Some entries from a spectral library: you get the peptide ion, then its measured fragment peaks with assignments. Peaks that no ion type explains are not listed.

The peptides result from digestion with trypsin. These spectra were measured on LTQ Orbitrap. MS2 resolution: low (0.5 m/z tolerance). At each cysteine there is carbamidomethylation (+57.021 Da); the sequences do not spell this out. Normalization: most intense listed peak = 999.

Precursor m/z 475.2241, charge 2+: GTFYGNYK
159.07	32	b2
288.18	72	b3-H2O
310.34	30	y2
396.27	292	y6^2
424.29	23	y3
441.26	54	a4
466.44	999	p-H2O^2
469.23	51	b4
481.21	40	y4
644.31	264	y5
786.38	13	b7-NH3
791.50	345	y6
792.59	19	y6 iso1
Confidence in the match: confident, 99%